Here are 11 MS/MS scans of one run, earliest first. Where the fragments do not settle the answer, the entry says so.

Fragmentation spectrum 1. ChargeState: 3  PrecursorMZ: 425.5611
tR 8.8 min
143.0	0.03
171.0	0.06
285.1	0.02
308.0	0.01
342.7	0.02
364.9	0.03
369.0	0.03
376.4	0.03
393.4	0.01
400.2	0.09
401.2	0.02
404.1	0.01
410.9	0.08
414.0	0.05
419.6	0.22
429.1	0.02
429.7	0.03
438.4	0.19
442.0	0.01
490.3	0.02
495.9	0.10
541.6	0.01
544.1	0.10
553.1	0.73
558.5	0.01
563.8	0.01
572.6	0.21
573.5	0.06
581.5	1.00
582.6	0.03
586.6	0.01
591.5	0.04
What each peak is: 376.4 y1, 591.5 y3, 364.9 y4^2, 438.4 y5^2, 495.9 y6^2, 553.1 y7^2, 369.0 y7^3, 581.5 y8^2, 171.0 b2, 285.1 b3, 400.2 b4, 544.1 y7-H2O^2, 572.6 y8-H2O^2 or y8-NH3^2, 419.6 parent-H2O^3, 401.2 b4 isotope
Assignment: LGNDFHTNK(tmt) - 0.99

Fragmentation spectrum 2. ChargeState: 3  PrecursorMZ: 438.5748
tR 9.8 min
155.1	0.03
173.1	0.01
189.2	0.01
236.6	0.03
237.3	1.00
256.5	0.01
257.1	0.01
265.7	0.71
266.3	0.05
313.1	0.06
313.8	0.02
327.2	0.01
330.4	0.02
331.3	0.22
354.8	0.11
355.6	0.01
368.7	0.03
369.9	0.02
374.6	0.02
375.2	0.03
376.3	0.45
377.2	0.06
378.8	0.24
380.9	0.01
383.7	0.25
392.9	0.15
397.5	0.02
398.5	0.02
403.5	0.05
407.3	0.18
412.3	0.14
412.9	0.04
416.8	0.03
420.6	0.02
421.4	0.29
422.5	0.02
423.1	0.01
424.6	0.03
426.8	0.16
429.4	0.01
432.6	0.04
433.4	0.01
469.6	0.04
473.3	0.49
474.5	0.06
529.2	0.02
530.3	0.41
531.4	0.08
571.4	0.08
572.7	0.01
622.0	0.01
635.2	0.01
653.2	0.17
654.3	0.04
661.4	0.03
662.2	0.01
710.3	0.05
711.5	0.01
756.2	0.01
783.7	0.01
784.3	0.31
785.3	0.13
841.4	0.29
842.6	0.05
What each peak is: 376.3 y1, 473.3 y2, 237.3 y2^2, 530.3 y3, 265.7 y3^2, 661.4 y4, 331.3 y4^2, 571.4 y8^2, 653.2 b6, 784.3 b7, 392.9 b7^2, 841.4 b8, 421.4 b8^2, 155.1 b2-H2O, 383.7 b7-H2O^2, 412.3 b8-H2O^2, 377.2 y1 isotope, 474.5 y2 isotope, 531.4 y3 isotope, 654.3 b6 isotope, 662.2 y4 isotope, 785.3 b7 isotope, 842.6 b8 isotope
Assignment: ATTHEIMGPK(tmt) - 0.99

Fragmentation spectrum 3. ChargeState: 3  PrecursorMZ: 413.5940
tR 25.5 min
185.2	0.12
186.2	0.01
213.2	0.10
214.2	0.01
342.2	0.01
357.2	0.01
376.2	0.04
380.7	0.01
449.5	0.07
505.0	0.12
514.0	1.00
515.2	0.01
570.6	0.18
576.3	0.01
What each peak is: 376.2 y1, 449.5 y6^2, 514.0 y7^2, 570.6 y8^2, 213.2 b2, 505.0 y7-H2O^2, 185.2 a2
Assignment: VLEALHSIK(tmt) - 0.99

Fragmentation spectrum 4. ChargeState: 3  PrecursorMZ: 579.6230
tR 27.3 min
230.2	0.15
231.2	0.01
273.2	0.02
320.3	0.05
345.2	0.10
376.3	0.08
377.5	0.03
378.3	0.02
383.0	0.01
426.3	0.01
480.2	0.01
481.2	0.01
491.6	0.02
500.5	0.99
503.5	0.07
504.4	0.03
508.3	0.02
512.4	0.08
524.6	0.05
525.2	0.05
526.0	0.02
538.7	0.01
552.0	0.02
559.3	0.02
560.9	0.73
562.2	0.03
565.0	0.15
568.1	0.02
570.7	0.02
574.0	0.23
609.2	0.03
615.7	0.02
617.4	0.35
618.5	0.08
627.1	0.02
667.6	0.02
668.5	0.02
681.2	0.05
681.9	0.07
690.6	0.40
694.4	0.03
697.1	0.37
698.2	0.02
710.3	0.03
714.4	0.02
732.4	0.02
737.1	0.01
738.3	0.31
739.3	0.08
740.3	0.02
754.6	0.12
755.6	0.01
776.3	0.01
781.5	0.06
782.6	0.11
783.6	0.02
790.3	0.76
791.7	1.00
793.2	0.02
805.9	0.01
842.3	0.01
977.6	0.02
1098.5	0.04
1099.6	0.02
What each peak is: 376.3 y1, 617.4 y3, 754.6 y4, 500.5 y6^2, 565.0 y7^2, 697.1 y9^2, 345.2 b1, 609.2 b3, 738.3 b4, 560.9 b7^2, 574.0 parent-H2O^3, 618.5 y3 isotope, 739.3 b4 isotope, 755.6 y4 isotope
Assignment: (tmt)-DYTEMNDLQK(tmt) + a sodium ion in place of a proton (+21.982 Da) (site open) - 0.90

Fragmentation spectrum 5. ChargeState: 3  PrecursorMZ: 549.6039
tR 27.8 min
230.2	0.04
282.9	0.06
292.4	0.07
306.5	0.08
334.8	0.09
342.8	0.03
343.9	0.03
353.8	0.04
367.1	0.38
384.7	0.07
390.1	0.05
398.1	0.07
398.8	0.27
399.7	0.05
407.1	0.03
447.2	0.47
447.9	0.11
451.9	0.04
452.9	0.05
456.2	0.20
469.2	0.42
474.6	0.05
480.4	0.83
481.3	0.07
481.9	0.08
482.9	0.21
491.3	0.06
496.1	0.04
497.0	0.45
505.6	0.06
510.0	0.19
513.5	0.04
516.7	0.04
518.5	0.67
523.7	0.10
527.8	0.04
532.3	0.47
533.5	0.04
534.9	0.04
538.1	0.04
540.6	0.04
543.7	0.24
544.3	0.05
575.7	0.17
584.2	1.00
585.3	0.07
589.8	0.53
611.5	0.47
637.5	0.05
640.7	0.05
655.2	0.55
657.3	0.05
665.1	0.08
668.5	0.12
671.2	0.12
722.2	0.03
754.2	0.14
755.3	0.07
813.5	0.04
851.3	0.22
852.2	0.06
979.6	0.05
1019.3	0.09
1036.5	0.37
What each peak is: 469.2 y3, 584.2 y4, 655.2 y5, 754.2 y6, 851.3 y7, 979.6 y8, 1036.5 y9, 518.5 y9^2, 367.1 b1, 480.4 b2, 611.5 b3, 668.5 b4, 334.8 b4^2, 398.8 b5^2, 447.2 b6^2, 497.0 b7^2, 532.3 b8^2, 589.8 b9^2, 671.2 b10^2, 1019.3 y9-NH3, 510.0 y9-H2O^2, 523.7 b8-H2O^2 or b8-NH3^2, 575.7 y10-NH3^2 or y10-H2O^2, 543.7 parent-H2O^3, 481.3 b2 isotope, 585.3 y4 isotope, 755.3 y6 isotope, 852.2 y7 isotope
Assignment: (tmt)-HIMGQN(-nh3)VADYMR - 0.70; another sequence or form - 0.30

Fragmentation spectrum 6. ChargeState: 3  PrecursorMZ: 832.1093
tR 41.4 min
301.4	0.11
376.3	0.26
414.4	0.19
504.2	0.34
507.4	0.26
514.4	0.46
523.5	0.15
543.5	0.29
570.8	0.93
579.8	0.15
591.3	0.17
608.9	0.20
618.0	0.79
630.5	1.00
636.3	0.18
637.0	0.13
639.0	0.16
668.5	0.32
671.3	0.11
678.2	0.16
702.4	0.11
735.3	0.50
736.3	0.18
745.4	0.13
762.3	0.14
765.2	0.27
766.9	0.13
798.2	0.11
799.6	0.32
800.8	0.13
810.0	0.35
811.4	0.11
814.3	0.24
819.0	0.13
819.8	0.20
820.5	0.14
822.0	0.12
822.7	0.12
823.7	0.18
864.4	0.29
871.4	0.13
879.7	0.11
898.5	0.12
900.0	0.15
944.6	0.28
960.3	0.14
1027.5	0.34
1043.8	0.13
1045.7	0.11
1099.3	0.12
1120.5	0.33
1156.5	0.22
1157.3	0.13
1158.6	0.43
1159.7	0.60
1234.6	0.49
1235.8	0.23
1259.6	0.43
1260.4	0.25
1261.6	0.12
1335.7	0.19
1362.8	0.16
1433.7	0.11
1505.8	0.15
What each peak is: 376.3 y1, 504.2 y2, 591.3 y3, 678.2 y4, 735.3 y5, 1234.6 y10, 618.0 y10^2, 1335.7 y11, 668.5 y11^2, 745.4 b5, 944.6 b7, 1045.7 b8, 1158.6 b9, 1259.6 b10, 630.5 b10^2, 1120.5 y9-NH3, 608.9 y10-H2O^2, 1027.5 b8-H2O, 736.3 y5 isotope, 1260.4 b10 isotope
Assignment: (tmt)-EGTVEAQTLTPSDLSGSSQK(tmt) isolated at M+1 - 0.99

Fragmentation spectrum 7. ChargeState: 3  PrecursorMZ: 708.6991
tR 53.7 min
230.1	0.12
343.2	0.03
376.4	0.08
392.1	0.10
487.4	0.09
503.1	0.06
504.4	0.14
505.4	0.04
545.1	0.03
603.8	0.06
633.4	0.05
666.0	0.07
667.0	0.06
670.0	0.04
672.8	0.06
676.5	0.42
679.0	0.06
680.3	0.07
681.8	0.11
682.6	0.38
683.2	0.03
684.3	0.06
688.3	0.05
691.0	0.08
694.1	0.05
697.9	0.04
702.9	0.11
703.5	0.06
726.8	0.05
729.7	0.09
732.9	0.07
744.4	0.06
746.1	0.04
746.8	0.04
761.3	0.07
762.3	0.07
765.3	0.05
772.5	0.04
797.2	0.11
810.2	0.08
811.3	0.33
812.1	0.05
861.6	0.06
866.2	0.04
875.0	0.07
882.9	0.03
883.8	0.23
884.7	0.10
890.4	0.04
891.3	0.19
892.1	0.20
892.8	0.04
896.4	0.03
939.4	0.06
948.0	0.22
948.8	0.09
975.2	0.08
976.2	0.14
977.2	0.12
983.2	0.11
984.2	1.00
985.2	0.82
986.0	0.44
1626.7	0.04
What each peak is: 376.4 y1, 504.4 y2, 633.4 y3, 761.3 y4, 680.3 y9^2, 729.7 y10^2, 891.3 y12^2, 343.2 b1, 503.1 b2, 765.3 b4, 682.6 b9^2, 875.0 b12^2, 487.4 y2-NH3, 744.4 y4-NH3, 811.3 y11^2 or b11^2, 702.9 parent-H2O^3, 505.4 y2 isotope
Assignment: (tmt)-LC(cam)YVGYNIEQEQK(tmt) plus a sodium ion in place of a proton (+21.982 Da), site not determined - 0.90

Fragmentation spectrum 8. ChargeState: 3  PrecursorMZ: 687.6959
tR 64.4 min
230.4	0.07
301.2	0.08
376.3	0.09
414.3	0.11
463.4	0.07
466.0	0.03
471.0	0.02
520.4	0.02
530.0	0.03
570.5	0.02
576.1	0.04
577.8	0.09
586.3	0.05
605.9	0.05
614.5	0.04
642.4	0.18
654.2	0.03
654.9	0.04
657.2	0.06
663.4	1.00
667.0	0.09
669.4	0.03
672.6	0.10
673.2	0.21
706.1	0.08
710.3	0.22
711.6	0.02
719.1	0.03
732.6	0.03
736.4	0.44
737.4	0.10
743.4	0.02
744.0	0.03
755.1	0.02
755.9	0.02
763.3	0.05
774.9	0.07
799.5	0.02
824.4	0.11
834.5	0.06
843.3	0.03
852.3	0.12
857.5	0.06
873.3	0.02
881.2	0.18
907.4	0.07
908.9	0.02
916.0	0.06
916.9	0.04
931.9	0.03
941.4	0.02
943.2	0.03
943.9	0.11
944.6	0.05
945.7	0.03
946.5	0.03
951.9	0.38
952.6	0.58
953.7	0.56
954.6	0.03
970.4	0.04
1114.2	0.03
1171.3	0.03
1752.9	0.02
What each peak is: 376.3 y1, 463.4 y2, 736.4 y4, 970.4 y6, 710.3 y10^2, 774.9 y11^2, 824.4 y12^2, 881.2 y13^2, 301.2 b1, 414.3 b2, 642.4 b4, 663.4 b10^2, 743.4 b11^2, 520.4 y7-H2O^2, 834.5 b13-H2O^2, 577.8 y8-NH3^2 or y8-H2O^2, 737.4 y4 isotope
Assignment: (tmt)-ALVEFTNSPDC(cam)LSK(tmt) plus a sodium ion in place of a proton (+21.982 Da), site not determined - 0.90

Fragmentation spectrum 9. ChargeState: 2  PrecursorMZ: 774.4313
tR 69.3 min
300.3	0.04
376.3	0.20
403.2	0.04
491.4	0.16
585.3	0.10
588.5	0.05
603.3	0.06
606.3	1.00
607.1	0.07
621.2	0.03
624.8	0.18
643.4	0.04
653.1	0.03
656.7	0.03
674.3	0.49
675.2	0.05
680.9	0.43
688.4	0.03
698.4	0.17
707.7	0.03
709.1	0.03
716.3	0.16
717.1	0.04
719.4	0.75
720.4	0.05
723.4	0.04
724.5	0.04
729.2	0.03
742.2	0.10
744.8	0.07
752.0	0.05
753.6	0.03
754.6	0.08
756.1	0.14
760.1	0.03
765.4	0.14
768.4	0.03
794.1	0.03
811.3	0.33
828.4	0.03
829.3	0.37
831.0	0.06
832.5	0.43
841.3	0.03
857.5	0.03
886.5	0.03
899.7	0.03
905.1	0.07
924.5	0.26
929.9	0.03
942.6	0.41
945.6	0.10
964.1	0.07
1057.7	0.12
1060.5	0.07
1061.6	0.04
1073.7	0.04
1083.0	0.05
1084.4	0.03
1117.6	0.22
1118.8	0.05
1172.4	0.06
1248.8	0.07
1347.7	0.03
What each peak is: 376.3 y1, 491.4 y2, 606.3 y3, 719.4 y4, 832.5 y5, 945.6 y6, 1060.5 y7, 1117.6 y8, 1248.8 y9, 624.8 y9^2, 1347.7 y10, 674.3 y10^2, 300.3 b3, 603.3 b6, 716.3 b7, 829.3 b8, 942.6 b9, 1057.7 b10, 1172.4 b11, 585.3 b6-H2O, 698.4 b7-H2O, 811.3 b8-H2O, 924.5 b9-H2O, 403.2 a4, 688.4 a7, 765.4 parent-H2O^2, 717.1 b7 isotope, 720.4 y4 isotope, 1061.6 y7 isotope
Assignment: TVVMGDLLIDDK(tmt) - 0.99

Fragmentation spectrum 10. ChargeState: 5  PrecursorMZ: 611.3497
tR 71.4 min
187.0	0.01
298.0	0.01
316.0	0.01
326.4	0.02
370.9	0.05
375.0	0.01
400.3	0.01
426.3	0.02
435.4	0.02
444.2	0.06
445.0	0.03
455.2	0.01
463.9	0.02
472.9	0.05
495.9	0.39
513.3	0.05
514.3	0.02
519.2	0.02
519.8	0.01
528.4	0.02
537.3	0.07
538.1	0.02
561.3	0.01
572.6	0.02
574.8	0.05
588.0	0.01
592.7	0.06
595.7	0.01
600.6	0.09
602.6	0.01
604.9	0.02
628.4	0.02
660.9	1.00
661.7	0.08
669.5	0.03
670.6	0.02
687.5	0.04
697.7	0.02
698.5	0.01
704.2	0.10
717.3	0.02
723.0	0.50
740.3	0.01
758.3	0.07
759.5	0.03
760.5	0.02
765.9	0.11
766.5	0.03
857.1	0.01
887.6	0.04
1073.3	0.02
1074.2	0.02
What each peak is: 660.9 y16^3, 704.2 y17^3, 723.0 y18^3, 765.9 y19^3, 513.3 b3, 600.6 b4, 687.5 b5, 758.3 b6, 887.6 b7, 669.5 b5-H2O, 514.3 b3 isotope, 670.6 b5-H2O isotope, 759.5 b6 isotope
Assignment: (tmt)-GLLSSAEGEPAVPVLSN(deam)HRPPQPLK(tmt) - 0.55; (tmt)-GLLSSAEGEPAVPVLSNHRPPQ(deam)PLK(tmt) - 0.20; another sequence or form - 0.25
The fragments leave the site open.

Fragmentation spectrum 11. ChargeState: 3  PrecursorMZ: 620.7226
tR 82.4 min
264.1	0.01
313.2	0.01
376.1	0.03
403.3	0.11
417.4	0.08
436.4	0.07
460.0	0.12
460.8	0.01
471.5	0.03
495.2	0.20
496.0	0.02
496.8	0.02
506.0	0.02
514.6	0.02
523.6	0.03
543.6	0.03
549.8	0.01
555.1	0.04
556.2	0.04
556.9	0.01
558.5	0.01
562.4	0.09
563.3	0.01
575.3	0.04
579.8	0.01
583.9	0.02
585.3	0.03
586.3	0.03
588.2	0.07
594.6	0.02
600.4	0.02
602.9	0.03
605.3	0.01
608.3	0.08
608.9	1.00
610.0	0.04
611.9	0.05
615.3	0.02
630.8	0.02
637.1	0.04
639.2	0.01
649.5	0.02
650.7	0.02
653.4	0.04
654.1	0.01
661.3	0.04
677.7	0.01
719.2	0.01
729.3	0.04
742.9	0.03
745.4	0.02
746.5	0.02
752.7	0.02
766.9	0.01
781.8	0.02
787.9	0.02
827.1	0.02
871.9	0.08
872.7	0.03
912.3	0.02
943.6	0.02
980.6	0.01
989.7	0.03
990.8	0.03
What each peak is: 562.4 y2, 661.3 y3, 653.4 y9^2, 403.3 b5^2, 460.0 b6^2, 989.7 b7, 495.2 b7^2, 600.4 b9^2, 742.9 b11^2, 563.3 y2 isotope
Assignment: (tmt)-PLDLHLAPLVWK(tmt) - 0.99

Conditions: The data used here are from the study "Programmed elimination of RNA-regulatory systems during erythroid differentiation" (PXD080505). Species in the dataset: Homo sapiens and Mus musculus. Sorted reticulocytes lysed in urea, reduced/alkylated, chloroform-methanol precipitated, Trypsin/LysC digested, TMT labeled, pooled, basic pH reversed-phase fractionated (12 fractions), nanoLC on Accucore C18, Orbitrap Lumos/Ascend with FAIMS in SPS-MS3 mode. Conditions of this sample: material: sorted blood reticulocytes; method: TMT multiplexed, SPS-MS3 with FAIMS; fraction: BPRP fraction 09. The protease used was trypsin. Fragmentation by CID. Fragment m/z values are accurate only to about 0.5.